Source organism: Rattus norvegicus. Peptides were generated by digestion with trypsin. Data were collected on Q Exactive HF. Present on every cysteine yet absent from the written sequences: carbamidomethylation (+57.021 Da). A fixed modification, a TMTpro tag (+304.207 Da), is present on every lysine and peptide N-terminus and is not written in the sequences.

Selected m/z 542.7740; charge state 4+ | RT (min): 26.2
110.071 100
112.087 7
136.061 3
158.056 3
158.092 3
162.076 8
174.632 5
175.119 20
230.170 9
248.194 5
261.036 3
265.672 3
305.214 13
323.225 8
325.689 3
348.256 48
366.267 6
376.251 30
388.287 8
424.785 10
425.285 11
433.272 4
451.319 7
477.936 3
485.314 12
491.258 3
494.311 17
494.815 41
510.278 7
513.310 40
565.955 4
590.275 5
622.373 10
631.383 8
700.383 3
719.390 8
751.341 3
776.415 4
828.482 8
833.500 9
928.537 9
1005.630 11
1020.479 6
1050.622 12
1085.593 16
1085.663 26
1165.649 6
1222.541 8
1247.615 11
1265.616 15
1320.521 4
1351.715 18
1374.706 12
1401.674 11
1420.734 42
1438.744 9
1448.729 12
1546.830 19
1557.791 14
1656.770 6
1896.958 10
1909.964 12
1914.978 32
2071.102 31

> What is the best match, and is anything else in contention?
AHHS[Phospho]GEDSDLKQR (confidence 99%)

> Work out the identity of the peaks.
imm. H 110.071 | a1 348.256 | y10-H3PO4 1420.734 | b2 513.310 | b1 376.251 | y1 175.119 | y9 1351.715 | y11-H3PO4 1557.791 | intact tag 305.214 | a2 485.314 | y6 1050.622 | a3 622.373 | y4^2 424.785 | b4-H3PO4 719.390 | b9-H3PO4 1222.541 | imm. R-NH3 112.087 | b7-H3PO4 1020.479 | y7 1165.649 | b9 1320.521 | b5-H3PO4 776.415 | y1-NH3 158.092 | b3^2 325.689 | y10-NH3^2 751.341

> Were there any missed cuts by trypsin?
The peptide has 1, after K11.

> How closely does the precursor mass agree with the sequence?
Referenced to the computed m/z of 542.7740, the error is 0.0 ppm.

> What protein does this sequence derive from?
Band 4.1-like protein 4A (Epb41l4a, A0A0G2JW20), residues 487 to 499.